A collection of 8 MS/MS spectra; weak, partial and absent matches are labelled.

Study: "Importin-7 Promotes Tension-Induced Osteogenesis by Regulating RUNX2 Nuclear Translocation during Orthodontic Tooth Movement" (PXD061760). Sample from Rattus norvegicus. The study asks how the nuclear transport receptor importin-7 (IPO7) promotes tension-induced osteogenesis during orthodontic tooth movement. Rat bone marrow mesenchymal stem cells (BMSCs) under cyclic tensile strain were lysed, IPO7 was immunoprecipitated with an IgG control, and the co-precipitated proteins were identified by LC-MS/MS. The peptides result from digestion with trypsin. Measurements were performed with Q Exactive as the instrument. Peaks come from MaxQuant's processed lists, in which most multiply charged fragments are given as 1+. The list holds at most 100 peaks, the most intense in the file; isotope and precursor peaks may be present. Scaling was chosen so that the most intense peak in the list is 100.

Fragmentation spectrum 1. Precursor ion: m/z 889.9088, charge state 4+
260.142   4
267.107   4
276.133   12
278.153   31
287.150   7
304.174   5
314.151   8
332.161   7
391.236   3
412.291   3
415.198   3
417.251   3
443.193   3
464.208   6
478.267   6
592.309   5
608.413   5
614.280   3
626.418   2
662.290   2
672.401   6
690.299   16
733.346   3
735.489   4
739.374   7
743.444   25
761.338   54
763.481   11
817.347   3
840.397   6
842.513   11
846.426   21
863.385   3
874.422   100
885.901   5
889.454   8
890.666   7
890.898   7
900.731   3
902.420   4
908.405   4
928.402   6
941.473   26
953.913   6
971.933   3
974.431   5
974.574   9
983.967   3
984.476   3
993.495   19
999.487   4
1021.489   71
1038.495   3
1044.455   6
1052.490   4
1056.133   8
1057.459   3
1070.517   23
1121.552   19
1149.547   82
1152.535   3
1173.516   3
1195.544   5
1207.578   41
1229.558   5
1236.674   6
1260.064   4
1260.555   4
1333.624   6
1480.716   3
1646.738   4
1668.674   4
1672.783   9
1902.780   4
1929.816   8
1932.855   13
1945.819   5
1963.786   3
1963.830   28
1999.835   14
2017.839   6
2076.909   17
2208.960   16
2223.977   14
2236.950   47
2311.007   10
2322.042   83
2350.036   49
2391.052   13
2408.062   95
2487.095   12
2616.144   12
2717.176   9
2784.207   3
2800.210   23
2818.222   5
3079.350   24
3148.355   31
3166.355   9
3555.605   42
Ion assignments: 278.153 is y2 +MK; 391.236 is y3 +I; 478.267 is y4 +S; 592.309 is y5 +N; 739.374 is y6 +F; 941.473 is y8 +TT; 1070.517 is y9 +E; 1207.578 is y10 +H; 953.913 is y16++; 1963.830 is y17 +G; 2076.909 is y18 +L; 2223.977 is y19 +F; 2311.007 is y20 +S; 2408.062 is y21 +P; 304.174 is b2 +FR; 464.208 is b3 +C[+57.0215]; 690.299 is b5 +PE; 761.338 is b6 +A; 874.422 is b7 +L; 1021.489 is b8 +F; 1149.547 is b9 +Q; 1333.624 is b11 +PS; 1480.716 is b12 +F; 1932.855 is b16; 2236.950 is b19 +SC[+57.0215]G; 2350.036 is b20 +I; 2487.095 is b21 +H; 2616.144 is b22 +E; 2717.176 is b23 +T; 2818.222 is b24 +T; 3079.350 is b26 +FN; 3166.355 is b27 +S; 1056.133 is b27+++; 260.142 is y2-H2O; 1945.819 is y17-H2O; 2391.052 is y21-NH3; 1195.544 is y21-H2O++; 1260.064 is y22-NH3++; 287.150 is b2-NH3; 1229.558 is b10-NH3; 2800.210 is b24-H2O; 3148.355 is b27-H2O; 733.346 is a6; 846.426 is a7; 993.495 is a8; 1121.552 is a9; 2208.960 is a19; 2322.042 is a20; 267.107 is int(HE); 276.133 is int(FQ); 314.151 is int(PSF-H2O); 332.161 is int(PSF); 1260.555 is y22-NH3++ isotope
Plausible peptides:
1) FRC[+57.0215]PEALFQPSFLGMESC[+57.0215]GIHETTFNSIMK with a sodium ion in place of a proton (+21.982 Da); the site is not settled - 90%

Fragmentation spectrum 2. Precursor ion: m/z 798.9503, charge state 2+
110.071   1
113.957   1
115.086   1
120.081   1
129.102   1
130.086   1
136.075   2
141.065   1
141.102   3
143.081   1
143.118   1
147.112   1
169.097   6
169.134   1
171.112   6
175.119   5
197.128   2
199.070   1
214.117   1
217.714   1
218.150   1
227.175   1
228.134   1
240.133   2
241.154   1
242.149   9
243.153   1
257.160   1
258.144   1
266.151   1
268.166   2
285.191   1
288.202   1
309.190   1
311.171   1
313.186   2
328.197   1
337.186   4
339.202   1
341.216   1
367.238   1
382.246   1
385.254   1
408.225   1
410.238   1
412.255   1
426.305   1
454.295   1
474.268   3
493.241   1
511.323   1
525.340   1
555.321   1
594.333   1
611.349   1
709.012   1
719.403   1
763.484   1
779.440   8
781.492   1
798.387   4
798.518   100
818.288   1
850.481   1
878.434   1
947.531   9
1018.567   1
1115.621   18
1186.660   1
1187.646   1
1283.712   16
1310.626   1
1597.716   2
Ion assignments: 175.119 is y1 +R; 288.202 is y2 +L; 385.254 is y3 +P; 611.349 is y5 +PE; 779.440 is y7 +PA; 850.481 is y8 +A; 947.531 is y9 +P; 474.268 is y9++; 1018.567 is y10 +A; 1115.621 is y11 +P; 1186.660 is y12 +A; 1283.712 is y13 +P; 171.112 is b2 +VA; 242.149 is b3 +A; 313.186 is b4 +A; 410.238 is b5 +P; 143.118 is a2; 285.191 is a4; 382.246 is a5; 115.086 is int(AA-CO); 141.102 is int(AP-CO); 143.081 is int(AA); 169.097 is int(AP); 214.117 is int(AAA); 240.133 is int(AAP); 266.151 is int(PAP); 311.171 is int(AAAP); 337.186 is int(APAP); 243.153 is b3 isotope
Plausible peptides:
1) VAAAPAPAPAPAPEPLR via the M+1 peak - 99%
Protein: Myosin light chain 4 (Myl4, P17209)
Location: 15-31
Residues whose order the peaks leave open: V1-A2, P11-A12, P13-E14

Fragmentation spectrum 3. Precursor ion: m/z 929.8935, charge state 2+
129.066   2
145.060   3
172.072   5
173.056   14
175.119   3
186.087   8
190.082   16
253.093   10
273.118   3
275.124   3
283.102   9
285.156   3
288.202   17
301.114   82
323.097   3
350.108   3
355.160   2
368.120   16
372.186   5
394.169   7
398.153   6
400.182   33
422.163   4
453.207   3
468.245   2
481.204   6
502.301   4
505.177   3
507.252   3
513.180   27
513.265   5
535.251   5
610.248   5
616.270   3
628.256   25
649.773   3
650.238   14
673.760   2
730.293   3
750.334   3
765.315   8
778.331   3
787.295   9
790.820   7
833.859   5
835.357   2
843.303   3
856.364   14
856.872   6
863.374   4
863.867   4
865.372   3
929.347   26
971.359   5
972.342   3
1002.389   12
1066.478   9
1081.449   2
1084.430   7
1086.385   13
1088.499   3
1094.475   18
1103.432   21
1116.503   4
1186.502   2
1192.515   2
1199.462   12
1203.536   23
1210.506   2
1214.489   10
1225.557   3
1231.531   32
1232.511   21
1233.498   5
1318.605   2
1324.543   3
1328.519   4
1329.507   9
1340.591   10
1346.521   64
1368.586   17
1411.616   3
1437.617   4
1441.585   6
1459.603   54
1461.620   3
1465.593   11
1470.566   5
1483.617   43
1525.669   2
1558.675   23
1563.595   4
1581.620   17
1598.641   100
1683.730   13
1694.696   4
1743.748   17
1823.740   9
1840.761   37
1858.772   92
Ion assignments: 628.256 is y5; 765.315 is y6 +H; 1081.449 is y9 +TSQ; 1346.521 is y11 +NE[+21.9819]; 673.760 is y11++; 1459.603 is y12 +I; 1558.675 is y13 +V; 1743.748 is y15 +GQ; 173.056 is b2 +DG; 301.114 is b3 +Q; 400.182 is b4 +V; 513.265 is b5 +I; 778.331 is b7 +NE[+21.9819]; 1094.475 is b10 +TSQ; 1231.531 is b11 +H; 616.270 is b11++; 1368.586 is b12 +H; 1483.617 is b13 +D; 1598.641 is b14 +D; 856.364 is b15++ +L; 610.248 is y5-H2O; 1328.519 is y11-H2O; 1329.507 is y11-NH3; 1441.585 is y12-H2O; 835.357 is y14-NH3++; 863.374 is y15-H2O++; 283.102 is b3-H2O; 1214.489 is b11-NH3; 1465.593 is b13-H2O; 1581.620 is b14-NH3; 790.820 is b14-H2O++; 1694.696 is b15-NH3; 145.060 is a2; 273.118 is a3; 372.186 is a4; 750.334 is a7; 1066.478 is a10; 1203.536 is a11; 1340.591 is a12; 1858.772 is prec; 186.087 is int(GQ); 253.093 is int(HD); 275.124 is int(HH); 285.156 is int(GQV); 368.120 is int(HDD); 481.204 is int(HDDL); 505.177 is int(HHDD); 856.872 is b15++ isotope
Plausible peptides:
1) DGQVINETSQHHDDLE with a sodium ion in place of a proton (+21.982 Da); the site is not settled - 90%
Protein: Vimentin (Vim, P31000)
Location: 451-466

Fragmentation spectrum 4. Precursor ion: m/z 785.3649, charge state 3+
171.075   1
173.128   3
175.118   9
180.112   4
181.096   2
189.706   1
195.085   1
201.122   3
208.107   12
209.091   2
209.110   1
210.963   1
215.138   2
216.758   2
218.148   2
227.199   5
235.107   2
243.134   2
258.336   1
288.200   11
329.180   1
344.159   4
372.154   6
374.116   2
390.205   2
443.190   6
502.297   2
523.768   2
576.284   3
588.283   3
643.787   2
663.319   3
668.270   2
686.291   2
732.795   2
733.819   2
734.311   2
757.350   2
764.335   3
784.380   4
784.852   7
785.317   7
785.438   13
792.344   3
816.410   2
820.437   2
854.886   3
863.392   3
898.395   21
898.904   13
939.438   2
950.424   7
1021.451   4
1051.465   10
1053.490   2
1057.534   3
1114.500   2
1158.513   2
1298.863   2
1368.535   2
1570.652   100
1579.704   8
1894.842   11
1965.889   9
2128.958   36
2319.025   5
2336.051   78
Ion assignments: -
Plausible peptides: no reliable match

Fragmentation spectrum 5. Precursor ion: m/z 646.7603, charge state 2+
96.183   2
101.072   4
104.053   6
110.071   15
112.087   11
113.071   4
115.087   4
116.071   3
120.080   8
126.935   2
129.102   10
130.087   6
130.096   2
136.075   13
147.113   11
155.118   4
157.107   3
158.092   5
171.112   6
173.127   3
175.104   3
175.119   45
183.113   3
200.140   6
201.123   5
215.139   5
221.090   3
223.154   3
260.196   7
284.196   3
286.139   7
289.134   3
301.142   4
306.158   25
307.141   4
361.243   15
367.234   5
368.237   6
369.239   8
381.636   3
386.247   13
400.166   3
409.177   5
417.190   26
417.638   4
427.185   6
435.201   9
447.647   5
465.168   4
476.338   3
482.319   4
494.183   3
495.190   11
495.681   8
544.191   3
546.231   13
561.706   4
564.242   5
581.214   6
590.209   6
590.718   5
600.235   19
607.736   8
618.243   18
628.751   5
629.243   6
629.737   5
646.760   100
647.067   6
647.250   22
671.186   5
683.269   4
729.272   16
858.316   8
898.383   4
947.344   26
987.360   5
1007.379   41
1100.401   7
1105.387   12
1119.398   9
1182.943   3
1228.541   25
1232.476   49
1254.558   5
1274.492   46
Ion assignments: 175.119 is y1 +R; 306.158 is y2 +M; 435.201 is y3 +E; 564.242 is y4 +E; 447.647 is y6++ +YE[+37.9469]; 1007.379 is y7 +L; 561.706 is y8++ +D; 171.112 is b2 +LG; 286.139 is b3 +D; 729.272 is b6 +LYE[+37.9469]; 858.316 is b7 +E; 987.360 is b8 +E; 157.107 is y1-H2O; 158.092 is y1-NH3; 289.134 is y2-NH3; 417.190 is y3-H2O; 546.231 is y4-H2O; 495.190 is y7-H2O++; 495.681 is y7-NH3++; 1105.387 is y8-NH3; 581.214 is y9-H2O++; 646.760 is prec++; 104.053 is immonium M; 112.087 is immonium R-NH3; 136.075 is immonium Y
Plausible peptides:
1) LGDLYEEEMR + a calcium ion in place of two protons (+37.947 Da) (site open) - 90%
Protein: Vimentin (Vim, P31000)
Location: 146-155

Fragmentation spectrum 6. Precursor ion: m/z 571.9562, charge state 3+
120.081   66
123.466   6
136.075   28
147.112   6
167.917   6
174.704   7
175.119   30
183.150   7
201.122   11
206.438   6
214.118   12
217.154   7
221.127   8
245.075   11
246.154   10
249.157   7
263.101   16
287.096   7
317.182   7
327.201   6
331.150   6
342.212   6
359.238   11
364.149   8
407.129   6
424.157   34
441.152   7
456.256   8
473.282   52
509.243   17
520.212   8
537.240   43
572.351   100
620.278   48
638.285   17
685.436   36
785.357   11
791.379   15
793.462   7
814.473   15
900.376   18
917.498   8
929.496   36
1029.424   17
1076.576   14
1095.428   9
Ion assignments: 175.119 is y1 +R; 246.154 is y2 +A; 359.238 is y3 +I; 473.282 is y4 +N; 685.436 is y6 +IV; 814.473 is y7 +E; 929.496 is y8 +D; 1076.576 is y9 +F; 424.157 is b4; 537.240 is b5 +I; 638.285 is b6 +T; 785.357 is b7 +F; 900.376 is b8 +D; 1029.424 is b9 +E; 342.212 is y3-NH3; 456.256 is y4-NH3; 407.129 is b4-NH3; 520.212 is b5-NH3; 620.278 is b6-H2O; 509.243 is a5; 214.118 is int(VN); 245.075 is int(DE); 263.101 is int(FD); 287.096 is int(N[+0.9840]GN); 327.201 is int(IVN); 364.149 is int(TFD); 120.081 is immonium F
Plausible peptides:
1) HN[+0.9840]GNITFDEIVNIAR - 95%
Mass error: -0.8 ppm
Residues whose order the peaks leave open: H1-N4, I10-V11

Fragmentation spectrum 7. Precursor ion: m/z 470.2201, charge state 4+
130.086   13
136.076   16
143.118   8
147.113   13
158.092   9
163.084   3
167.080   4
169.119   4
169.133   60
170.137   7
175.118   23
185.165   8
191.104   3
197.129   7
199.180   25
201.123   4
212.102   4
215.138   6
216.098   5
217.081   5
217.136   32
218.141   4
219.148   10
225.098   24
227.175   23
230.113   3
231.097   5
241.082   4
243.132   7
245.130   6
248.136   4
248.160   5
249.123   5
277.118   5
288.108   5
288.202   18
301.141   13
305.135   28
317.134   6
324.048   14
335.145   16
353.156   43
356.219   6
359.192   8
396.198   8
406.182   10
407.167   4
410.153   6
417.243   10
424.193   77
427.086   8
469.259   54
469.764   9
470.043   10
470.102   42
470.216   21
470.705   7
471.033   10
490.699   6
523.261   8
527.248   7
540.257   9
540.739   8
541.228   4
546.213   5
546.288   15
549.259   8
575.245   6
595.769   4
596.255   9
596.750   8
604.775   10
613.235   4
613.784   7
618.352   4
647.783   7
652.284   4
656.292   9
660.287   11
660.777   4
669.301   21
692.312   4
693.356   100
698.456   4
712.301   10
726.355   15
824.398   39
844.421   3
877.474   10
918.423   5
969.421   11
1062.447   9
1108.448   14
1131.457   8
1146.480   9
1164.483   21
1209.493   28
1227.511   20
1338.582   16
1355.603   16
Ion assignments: 147.113 is y1 +K; 248.160 is y2 +T; 656.292 is y5 +LE[+37.9469]Q; 549.259 is y9++; 613.784 is y10++ +E; 1355.603 is y11 +E; 225.098 is b2 +HS; 353.156 is b3 +Q; 424.193 is b4 +A; 523.261 is b5 +V; 130.086 is y1-NH3; 359.192 is y3-NH3; 540.257 is y9-H2O++; 604.775 is y10-H2O++; 1338.582 is y11-NH3; 669.301 is y11-H2O++; 335.145 is b3-H2O; 406.182 is b4-H2O; 407.167 is b4-NH3; 396.198 is a4; 470.216 is prec++++
Plausible peptides:
1) HSQAVEELAEQLEQTK and a calcium ion in place of two protons (+37.947 Da), position not fixed by the fragments - 90%
Protein: Myosin-9 (Myh9, Q62812)
Location: 1194-1209

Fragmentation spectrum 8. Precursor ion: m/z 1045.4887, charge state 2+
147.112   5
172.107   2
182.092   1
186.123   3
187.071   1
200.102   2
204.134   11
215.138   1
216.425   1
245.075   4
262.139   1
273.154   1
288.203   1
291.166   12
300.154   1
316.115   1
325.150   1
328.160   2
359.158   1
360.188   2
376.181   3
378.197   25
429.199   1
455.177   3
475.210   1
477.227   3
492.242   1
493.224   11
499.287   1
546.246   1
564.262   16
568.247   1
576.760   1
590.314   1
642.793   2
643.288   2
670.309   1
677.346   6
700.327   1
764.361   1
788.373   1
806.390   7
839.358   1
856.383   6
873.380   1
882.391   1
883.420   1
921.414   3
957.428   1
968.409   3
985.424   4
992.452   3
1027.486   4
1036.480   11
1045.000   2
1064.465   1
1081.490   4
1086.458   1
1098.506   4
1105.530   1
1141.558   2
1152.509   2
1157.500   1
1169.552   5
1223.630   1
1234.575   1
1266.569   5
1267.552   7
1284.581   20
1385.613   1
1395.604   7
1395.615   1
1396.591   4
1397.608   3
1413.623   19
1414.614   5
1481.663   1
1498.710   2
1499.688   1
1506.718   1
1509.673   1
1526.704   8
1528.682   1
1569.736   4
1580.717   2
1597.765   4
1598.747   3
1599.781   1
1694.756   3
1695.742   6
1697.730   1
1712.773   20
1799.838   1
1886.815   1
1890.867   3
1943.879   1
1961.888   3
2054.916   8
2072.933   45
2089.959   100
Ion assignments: 147.112 is y1 +K; 204.134 is y2 +G; 291.166 is y3 +S; 378.197 is y4 +S; 493.224 is y5 +N[+0.9840]; 564.262 is y6 +A; 677.346 is y7 +I; 806.390 is y8 +E; 921.414 is y9 +D; 992.452 is y10 +A; 1105.530 is y11 +L; 1234.575 is y12 +E; 1890.867 is y17; 1961.888 is y18 +A; 200.102 is b2 +QA; 328.160 is b3 +Q; 856.383 is b7; 985.424 is b8 +E; 1098.506 is b9 +L; 1169.552 is b10 +A; 1284.581 is b11 +D; 642.793 is b11++; 1413.623 is b12 +E; 1526.704 is b13 +I; 1712.773 is b15 +AN[+0.9840]; 1886.815 is b17 +SS; 186.123 is y2-H2O; 273.154 is y3-H2O; 360.188 is y4-H2O; 475.210 is y5-H2O; 546.246 is y6-H2O; 788.373 is y8-H2O; 182.092 is b2-H2O; 839.358 is b7-NH3; 968.409 is b8-NH3; 1081.490 is b9-NH3; 576.760 is b10-NH3++; 1266.569 is b11-H2O; 1267.552 is b11-NH3; 1395.615 is b12-H2O; 1509.673 is b13-NH3; 1580.717 is b14-NH3; 1694.756 is b15-H2O; 1695.742 is b15-NH3; 172.107 is a2; 1141.558 is a10; 1498.710 is a13; 1036.480 is prec-H2O++; 2089.959 is prec; 187.071 is int(AD); 245.075 is int(DE); 300.154 is int(LAD); 316.115 is int(ADE); 429.199 is int(DELA); 1414.614 is b12 isotope
Plausible peptides:
1) QAQQERDELADEIAN[+0.9840]SSGK - 99%
Mass error: +3.3 ppm
Protein: Myosin-9 (Myh9, Q62812)
Location: 1699-1717
Residues whose order the peaks leave open: Q4-D7